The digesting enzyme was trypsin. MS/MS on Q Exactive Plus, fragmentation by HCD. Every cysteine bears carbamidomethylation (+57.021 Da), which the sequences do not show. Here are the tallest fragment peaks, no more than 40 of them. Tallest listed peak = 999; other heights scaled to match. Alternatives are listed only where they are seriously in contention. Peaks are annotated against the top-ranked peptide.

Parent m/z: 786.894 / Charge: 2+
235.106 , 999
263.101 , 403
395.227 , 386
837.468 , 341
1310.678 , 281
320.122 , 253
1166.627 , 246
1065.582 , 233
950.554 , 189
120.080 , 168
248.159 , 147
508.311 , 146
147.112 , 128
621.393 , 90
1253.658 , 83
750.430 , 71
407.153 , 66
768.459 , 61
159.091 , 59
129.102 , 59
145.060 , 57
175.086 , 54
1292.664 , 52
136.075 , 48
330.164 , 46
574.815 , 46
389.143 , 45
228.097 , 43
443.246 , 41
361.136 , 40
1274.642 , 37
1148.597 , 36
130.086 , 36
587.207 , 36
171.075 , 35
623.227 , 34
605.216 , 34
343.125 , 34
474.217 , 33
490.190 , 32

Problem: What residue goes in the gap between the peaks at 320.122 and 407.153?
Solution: The interval measures 87.031 and matches serine (S), residue mass 87.032.

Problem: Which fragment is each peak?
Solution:
120.080	imm. F
129.102	y1-H2O
130.086	y1-NH3
145.060	int(GS)
147.112	y1
235.106	a2
248.159	y2
263.101	b2
320.122	b3
330.164	int(TDL)
361.136	int(GSTD)
389.143	b4-H2O
395.227	y3
407.153	b4
443.246	int(LSEL)
490.190	b5-H2O
508.311	y4
574.815	y10-H2O²⁺
605.216	b6-H2O
621.393	y5
623.227	b6
750.430	y6
837.468	y7
950.554	y8
1065.582	y9
1166.627	y10
1253.658	y11
1292.664	y12-H2O
1310.678	y12

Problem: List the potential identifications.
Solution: DFGSTDLSELIFTK
Confidence: 0.99
Runners-up: none

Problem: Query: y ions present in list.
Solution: y1, y2, y3, y4, y5, y6, y7, y8, y9, y10, y11 and y12.

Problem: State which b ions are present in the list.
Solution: b2, b3, b4 and b6.

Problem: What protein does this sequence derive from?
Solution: Uncharacterized protein (AXG93_402s1420, A0A176WCB6), residues 1240 to 1253 (other genes whose proteins hold it: 1).

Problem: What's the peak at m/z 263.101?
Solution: The ion observed at m/z 263.101 is b2. It represents the first 2 residues (DF), charge 1+.